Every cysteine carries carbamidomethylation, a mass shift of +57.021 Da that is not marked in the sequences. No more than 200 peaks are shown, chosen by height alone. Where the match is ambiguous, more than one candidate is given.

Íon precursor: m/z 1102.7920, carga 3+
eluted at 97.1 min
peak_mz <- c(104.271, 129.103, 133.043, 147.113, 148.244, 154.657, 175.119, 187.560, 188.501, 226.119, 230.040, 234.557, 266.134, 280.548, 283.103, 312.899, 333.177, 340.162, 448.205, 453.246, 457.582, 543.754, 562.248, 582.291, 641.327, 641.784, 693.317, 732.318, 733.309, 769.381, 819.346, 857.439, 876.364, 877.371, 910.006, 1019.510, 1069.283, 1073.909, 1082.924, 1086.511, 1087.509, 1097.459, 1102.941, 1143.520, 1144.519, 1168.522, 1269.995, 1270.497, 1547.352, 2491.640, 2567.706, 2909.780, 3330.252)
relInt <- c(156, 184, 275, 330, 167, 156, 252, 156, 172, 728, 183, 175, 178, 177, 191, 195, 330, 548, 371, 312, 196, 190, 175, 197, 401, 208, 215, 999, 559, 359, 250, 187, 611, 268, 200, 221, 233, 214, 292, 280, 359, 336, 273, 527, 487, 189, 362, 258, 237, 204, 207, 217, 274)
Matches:
  TSPQNLQGEDQCCSCGVGNAGPLGSP[+15.9949]GNDGEK (40%)
  another sequence or form (60%)
Measured neutral mass: 3305.354 Da
Peaks accounted for:
- y1-H2O, 129.103
- imm C(cam), 133.043
- y1, 147.113
- AGP internal, 226.119
- y3, 333.177
- PQN internal, 340.162
- y4, 448.205
- PQNL internal, 453.246
- y11(2+), 543.754
- y5, 562.248
- b6, 641.327
- y15(2+), 693.317
- y7, 732.318
- b7, 769.381
- y8, 819.346
- y9, 876.364
- y9+i, 877.371
- y11, 1086.511
- y11+i, 1087.509
- y12, 1143.520
- y12+i, 1144.519

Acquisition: organism=Brugia malayi. Sample details: material: whole worms; time: adult male; treatment: PNGase F deglycosylation in 18O water; extract: total tryptic peptides (no enrichment). The protease used was trypsin. Source instrument: Q Exactive.